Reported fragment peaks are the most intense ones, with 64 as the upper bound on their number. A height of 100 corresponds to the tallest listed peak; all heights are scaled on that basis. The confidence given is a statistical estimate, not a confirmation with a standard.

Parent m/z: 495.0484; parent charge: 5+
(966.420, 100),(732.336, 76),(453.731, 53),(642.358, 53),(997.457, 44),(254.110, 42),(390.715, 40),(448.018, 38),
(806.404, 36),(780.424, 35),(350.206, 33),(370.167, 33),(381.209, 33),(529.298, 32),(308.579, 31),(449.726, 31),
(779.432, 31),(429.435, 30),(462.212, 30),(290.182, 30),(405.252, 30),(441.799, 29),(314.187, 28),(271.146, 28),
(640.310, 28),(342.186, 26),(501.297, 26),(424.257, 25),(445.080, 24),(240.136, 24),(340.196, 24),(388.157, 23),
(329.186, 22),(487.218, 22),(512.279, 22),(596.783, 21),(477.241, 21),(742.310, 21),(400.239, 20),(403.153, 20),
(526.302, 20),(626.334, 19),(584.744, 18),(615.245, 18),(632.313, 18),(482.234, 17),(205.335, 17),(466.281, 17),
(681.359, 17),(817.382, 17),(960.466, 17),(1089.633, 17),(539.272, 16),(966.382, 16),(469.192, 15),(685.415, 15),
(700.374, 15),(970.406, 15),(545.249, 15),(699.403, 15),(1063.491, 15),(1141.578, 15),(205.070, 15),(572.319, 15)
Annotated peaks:
806.404 → y7
966.420 → y8 +C[Carbamidomethyl]
1063.491 → y9 +P
681.359 → y12++ +GIK
780.424 → b6
390.715 → b6++
997.457 → b8 +C[Carbamidomethyl]G
572.319 → y5-H2O
400.239 → b3-NH3
626.334 → b5-NH3
462.212 → b7-NH3++
632.313 → b11-NH3++
Call: IRFPEHC[Carbamidomethyl]GIGIKPC[Carbamidomethyl]SEEGTKR (0.90)
Theoretical neutral mass: 2470.2209 Da
Precursor mass error: -6.2 ppm
Cleavages seen: 6 of 20
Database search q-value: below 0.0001
Residues whose order the peaks leave open: I1-H6, C7-G8, G10-K12, S15-R21

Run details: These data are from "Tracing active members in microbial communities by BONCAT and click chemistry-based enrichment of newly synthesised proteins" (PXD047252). The study covers Saccharomyces cerevisiae and Escherichia coli str. K-12 substr. W3110. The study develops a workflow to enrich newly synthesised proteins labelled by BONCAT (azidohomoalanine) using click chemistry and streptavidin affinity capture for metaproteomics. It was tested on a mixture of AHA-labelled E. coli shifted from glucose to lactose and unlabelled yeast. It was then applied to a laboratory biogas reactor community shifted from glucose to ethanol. The sample: extract: newly synthesised protein eluate (amino acid-blocked streptavidin beads). The protease here was trypsin. These spectra were measured on Bruker Daltonics timsTOF series.